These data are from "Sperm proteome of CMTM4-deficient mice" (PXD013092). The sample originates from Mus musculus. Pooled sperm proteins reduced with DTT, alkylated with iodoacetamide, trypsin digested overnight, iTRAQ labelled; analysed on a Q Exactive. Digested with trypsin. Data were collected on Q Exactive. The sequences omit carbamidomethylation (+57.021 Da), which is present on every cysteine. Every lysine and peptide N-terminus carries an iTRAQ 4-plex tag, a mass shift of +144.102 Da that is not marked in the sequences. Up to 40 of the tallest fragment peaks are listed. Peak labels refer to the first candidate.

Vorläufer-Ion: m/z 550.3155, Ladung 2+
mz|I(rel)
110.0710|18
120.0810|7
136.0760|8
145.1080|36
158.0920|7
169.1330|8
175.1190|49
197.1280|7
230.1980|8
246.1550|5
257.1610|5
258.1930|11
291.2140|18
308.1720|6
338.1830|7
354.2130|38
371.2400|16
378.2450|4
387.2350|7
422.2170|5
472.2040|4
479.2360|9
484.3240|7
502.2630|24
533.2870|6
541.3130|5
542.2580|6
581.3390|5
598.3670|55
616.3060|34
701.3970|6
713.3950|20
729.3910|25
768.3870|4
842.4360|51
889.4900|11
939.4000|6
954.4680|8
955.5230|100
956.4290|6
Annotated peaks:
175.12 → y(1)
371.24 → y(3)
484.32 → y(4)
598.37 → y(5)
713.40 → y(6)
842.44 → y(7)
258.19 → b(1)
387.24 → b(2)
502.26 → b(3)
616.31 → b(4)
729.39 → b(5)
158.09 → y(1)-NH3
257.16 → y(2)-NH3
354.21 → y(3)-NH3
581.34 → y(5)-NH3
230.20 → a(1)
701.40 → a(5)
541.31 → prec-H2O++
169.13 → int(PV-CO)
197.13 → int(PV)
472.20 → int(EDNL)
145.11 → whole tag
Plausible peptides:
#1 LEDNLPVR (99%)
Monoisotopic mass: 1098.6155 Da; Matched intensity: 65%; Cleavages seen: 6 of 7; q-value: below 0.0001; From protein: WD repeat-containing protein 64 (Wdr64, Q9D565); Protein positions: 311-318; Taxon: Mus musculus; Observed mass: 1098.616 Da